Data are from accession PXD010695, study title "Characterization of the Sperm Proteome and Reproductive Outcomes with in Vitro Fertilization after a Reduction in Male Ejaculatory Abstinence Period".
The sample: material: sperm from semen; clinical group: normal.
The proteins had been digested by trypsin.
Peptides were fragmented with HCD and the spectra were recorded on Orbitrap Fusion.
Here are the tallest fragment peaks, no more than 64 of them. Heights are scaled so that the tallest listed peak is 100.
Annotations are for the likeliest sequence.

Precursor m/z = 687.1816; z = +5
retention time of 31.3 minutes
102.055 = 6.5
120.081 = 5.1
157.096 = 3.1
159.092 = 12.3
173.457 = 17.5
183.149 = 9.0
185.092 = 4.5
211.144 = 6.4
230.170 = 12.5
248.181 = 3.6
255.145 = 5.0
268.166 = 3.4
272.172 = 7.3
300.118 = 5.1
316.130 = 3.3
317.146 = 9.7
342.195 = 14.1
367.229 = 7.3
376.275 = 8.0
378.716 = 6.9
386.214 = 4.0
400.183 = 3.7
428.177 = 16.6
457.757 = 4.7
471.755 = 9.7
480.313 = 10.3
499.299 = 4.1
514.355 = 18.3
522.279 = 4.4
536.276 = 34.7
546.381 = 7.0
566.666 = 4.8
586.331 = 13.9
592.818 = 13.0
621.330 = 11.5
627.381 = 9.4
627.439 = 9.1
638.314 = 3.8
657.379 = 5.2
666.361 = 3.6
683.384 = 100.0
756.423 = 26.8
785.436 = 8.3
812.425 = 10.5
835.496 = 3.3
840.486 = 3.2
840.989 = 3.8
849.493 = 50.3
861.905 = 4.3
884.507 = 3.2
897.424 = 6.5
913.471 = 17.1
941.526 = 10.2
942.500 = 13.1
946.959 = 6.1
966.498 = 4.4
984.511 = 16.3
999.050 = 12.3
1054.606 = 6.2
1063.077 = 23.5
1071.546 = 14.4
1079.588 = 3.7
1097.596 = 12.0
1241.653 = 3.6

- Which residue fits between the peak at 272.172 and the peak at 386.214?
  gap=114.042; residue=asparagine (N); residue mass=114.043

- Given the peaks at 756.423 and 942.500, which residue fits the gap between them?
  Measured gap 186.077 versus residue mass 186.079: a match to tryptophan (W).

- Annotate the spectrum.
  - y6+, 683.384
- b10++, 849.493
- b6++, 536.276
- b4+, 756.423
- b14++, 1063.077
- int GVK[TMT6plex], 514.355
- y8+, 913.471
- int PSDQ, 428.177
- y9+, 984.511
- b6+, 1071.546
- y6++, 342.195
- y5+, 586.331
- b5+, 942.500
- b7++, 592.818
- intact tag, 230.170
- b13++, 999.050
- immonium W, 159.092
- y10+, 1097.596
- b8++, 621.330
- y7+, 812.425
- b2+, 480.313
- b12++, 941.526
- b5++, 471.755
- b3+, 627.381
- int LGVK[TMT6plex], 627.439
- int PL-CO, 183.149
- y2+, 272.172
- b1+, 367.229
- b4++, 378.716
- immonium E, 102.055
- int PL, 211.144
- int K[TMT6plex]PSD, 657.379
- immonium F, 120.081
- int PSD, 300.118
- y2-NH3+, 255.145
- b10+++, 566.666
- int PS, 185.092
- y9-H2O+, 966.498
- y4+, 499.299
- y3+, 386.214
- int PSDQPL, 638.314
- y10-H2O+, 1079.588
- b8+, 1241.653
- int EW, 316.130
- int GV, 157.096

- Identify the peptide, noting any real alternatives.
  {"[TMT6plex]-HLFEWELGVK[TMT6plex]PSDQPLLATEPSLNPR": "99%"}